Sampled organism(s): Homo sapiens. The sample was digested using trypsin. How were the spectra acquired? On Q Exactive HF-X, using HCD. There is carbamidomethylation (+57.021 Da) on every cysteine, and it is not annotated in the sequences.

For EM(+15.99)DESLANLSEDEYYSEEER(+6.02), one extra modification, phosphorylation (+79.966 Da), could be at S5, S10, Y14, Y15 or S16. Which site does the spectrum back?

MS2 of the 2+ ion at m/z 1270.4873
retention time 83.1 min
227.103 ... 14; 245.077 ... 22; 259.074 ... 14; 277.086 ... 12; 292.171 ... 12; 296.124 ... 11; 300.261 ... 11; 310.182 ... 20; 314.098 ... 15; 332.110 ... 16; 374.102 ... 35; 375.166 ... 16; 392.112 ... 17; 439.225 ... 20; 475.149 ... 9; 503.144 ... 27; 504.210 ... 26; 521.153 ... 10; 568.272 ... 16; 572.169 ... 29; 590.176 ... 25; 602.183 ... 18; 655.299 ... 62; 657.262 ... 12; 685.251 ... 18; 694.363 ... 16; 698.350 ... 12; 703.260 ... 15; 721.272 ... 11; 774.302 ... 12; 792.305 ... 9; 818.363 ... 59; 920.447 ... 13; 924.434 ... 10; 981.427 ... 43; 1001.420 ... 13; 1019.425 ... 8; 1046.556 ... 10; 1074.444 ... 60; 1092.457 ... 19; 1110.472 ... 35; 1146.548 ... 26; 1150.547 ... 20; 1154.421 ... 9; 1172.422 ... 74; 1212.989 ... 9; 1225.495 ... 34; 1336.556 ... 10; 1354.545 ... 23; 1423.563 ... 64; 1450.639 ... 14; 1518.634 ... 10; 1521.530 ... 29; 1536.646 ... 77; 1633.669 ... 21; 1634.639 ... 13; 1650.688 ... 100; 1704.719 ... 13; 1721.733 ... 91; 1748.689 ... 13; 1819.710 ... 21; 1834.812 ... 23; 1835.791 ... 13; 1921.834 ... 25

Looking at y7 at 981.427, y8 at 1110.472 and y9 at 1225.495, the match is with S10, not with Y14. Evidence: y11 at 1521.530, y13 at 1748.689 and y14 at 1819.710. Fits S10. Does not fit S5. There is a fit between y6 at 818.363, y7 at 981.427 and y8 at 1110.472 and S10, and none between y6 at 818.363, y7 at 981.427 and y8 at 1110.472 and Y15. S10 is the site: EM(+15.99)DESLANLS(+79.97)EDEYYSEEER(+6.02).

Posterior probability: 0.99
Peak identities: y2 = 310.182, y3 = 439.225, y4 = 568.272, y5 = 655.299, y6 = 818.363, y7 = 981.427, y8 = 1110.472, y9 = 1225.495, y10 = 1354.545, y11 = 1521.530, y12 = 1634.639, y13 = 1748.689, y14 = 1819.710, b2 = 277.086, b3 = 392.112, b4 = 521.153, b6 = 721.272, b7 = 792.305, b9 = 1019.425, y2-H2O = 292.171, y8-H2O = 1092.457, y11-H3PO4 = 1423.563, y12-H3PO4 = 1536.646, y13-H3PO4 = 1650.688, y14-H3PO4 = 1721.733, y15-H3PO4 = 1834.812, y16-H3PO4 = 1921.834, b2-H2O = 259.074, b3-H2O = 374.102, b4-H2O = 503.144, b5-H2O = 590.176, b6-H2O = 703.260, b7-H2O = 774.302, b9-H2O = 1001.420, internal-DE = 245.077, internal-DES-H2O = 314.098, internal-DES = 332.110